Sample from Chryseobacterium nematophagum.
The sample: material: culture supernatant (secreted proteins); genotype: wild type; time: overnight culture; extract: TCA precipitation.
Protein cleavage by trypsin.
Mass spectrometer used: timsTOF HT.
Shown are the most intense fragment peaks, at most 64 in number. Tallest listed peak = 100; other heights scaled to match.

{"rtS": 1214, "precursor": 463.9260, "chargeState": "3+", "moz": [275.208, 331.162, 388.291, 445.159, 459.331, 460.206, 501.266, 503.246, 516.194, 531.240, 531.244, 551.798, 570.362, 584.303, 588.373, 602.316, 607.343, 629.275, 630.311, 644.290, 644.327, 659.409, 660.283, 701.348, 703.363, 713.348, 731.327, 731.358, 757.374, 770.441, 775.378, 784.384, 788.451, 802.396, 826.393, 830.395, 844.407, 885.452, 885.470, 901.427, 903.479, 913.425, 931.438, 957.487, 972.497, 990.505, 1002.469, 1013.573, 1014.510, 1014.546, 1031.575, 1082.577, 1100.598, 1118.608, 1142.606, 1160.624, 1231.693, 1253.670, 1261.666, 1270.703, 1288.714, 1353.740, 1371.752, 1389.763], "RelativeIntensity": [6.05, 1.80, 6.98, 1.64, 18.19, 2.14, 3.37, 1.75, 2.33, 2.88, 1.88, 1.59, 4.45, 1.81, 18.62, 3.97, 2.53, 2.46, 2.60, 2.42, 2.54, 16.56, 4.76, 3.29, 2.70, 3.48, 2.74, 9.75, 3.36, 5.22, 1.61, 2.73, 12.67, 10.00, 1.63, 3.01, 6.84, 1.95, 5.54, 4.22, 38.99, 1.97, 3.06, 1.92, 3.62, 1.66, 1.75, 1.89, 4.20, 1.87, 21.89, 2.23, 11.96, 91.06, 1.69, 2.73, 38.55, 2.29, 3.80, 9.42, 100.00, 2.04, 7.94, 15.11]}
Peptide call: TGISKDEAEALKK
Assignment confidence: 99%
Next best: n/a
Molecular formula: C59H104N16O22; Monoisotopic mass: 1388.7511 Da; Bonds covered: 11 of 12; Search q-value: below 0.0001; Source protein: Large ribosomal subunit protein bL12 (rplL, A0A3M7L5P5); Organism: Chryseobacterium nematophagum; Precursor neutral mass: 1388.756 Da; Order not fixed by the main ion series: none
Fragment ions: {"275.208": "y2", "331.162": "int. SKD", "388.291": "y3", "445.159": "int. DEAE", "459.331": "y4", "460.206": "int. SKDE", "570.362": "y5-H2O", "584.303": "b6-H2O", "588.373": "y5", "602.316": "b6", "607.343": "y11-H2O(2+)", "659.409": "y6", "703.363": "a7", "713.348": "b7-H2O", "731.358": "b7", "770.441": "y7-H2O", "784.384": "b8-H2O", "788.451": "y7", "802.396": "b8", "885.470": "y8-H2O", "903.479": "y8", "913.425": "b9-H2O", "931.438": "b9", "1002.469": "b10", "1013.573": "y9-H2O", "1014.546": "y9-NH3", "1031.575": "y9", "1100.598": "y10-H2O", "1118.608": "y10", "1231.693": "y11", "1270.703": "y12-H2O", "1288.714": "y12", "1389.763": "prec"}